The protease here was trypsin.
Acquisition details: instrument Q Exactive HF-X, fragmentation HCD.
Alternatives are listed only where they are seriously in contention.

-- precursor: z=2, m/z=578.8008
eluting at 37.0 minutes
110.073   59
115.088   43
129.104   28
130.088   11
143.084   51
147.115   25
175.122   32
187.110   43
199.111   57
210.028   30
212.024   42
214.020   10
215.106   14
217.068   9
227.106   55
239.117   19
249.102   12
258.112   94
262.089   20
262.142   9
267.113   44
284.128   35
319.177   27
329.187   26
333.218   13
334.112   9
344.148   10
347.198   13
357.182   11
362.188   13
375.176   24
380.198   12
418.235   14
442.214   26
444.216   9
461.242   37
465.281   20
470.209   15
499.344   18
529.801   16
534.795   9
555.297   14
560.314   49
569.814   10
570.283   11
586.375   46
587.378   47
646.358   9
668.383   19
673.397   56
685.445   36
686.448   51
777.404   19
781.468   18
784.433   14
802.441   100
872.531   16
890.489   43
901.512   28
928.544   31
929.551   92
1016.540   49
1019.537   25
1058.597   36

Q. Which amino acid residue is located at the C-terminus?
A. Arginine, written R.

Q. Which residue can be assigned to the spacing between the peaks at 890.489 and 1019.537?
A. The gap amounts to 129.048; the matching residue is glutamate (E) at residue mass 129.043.

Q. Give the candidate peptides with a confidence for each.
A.
#1 HEIMLVDGSR: very high

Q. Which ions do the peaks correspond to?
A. 110.07 imm H | 175.12 y1 | 239.12 a2 | 249.10 b2-H2O | 267.11 b2 | 319.18 y3 | 362.19 b3-H2O | 380.20 b3 | 570.28 precursor-NH3²⁺ | 646.36 y6 | 777.40 y7 | 890.49 y8 | 1019.54 y9

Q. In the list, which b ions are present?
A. b2 and b3.